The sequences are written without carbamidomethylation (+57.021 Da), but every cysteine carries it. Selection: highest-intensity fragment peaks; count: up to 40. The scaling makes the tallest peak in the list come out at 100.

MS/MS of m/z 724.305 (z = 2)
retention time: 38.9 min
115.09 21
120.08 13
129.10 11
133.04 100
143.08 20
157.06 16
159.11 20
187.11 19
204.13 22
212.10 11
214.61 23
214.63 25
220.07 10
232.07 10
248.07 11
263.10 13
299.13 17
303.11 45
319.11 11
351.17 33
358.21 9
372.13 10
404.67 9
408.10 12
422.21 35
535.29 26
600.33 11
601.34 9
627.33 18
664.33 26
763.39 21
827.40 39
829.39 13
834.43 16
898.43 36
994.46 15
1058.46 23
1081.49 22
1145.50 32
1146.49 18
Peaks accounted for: imm C(cam) (133.04), b3 (303.11), y7 (827.40), y8 (898.43), y4 (422.21), y3 (351.17), y10 (1145.50), y6 (664.33), y5 (535.29), y9 (1058.46), y2 (204.13), y10-CH4SO (1081.49), y7-CH4SO (763.39), a2 (115.09), b2 (143.08), y2-NH3 (187.11), y8-CH4SO (834.43), internal-CSC (408.10), internal-ACS (319.11), internal-CS (248.07), y1-H2O (129.10), y6-CH4SO (600.33), internal-CS-CO (220.07), b4-H2O (372.13), internal-AC (232.07), y4-CH4SO (358.21)
Best candidate: AACSCAYELAM[+15.9949]GK
Confidence: 0.99
PTMs: oxidation on M11
Explained intensity: 74%
Bond coverage: 10 of 12
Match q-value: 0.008
Protein: Exodeoxyribonuclease 1 (EXO1, P39875)

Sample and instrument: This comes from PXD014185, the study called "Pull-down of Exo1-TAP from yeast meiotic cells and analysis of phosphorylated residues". Species: Saccharomyces cerevisiae. Conditions of this sample: strain: VBD2070; material: meiotic cells; genotype: ndt80 deletion, Exo1-TAP, inducible CDC5; treatment: CDC5 induction; time: 8 h 15 min in meiosis (1 h 15 min after CDC5 induction); medium: sporulation medium; extract: Exo1-TAP pull-down, excised gel band. Proteins were proteolysed with trypsin. Precursors were fragmented using HCD; instrument: Q Exactive HF-X.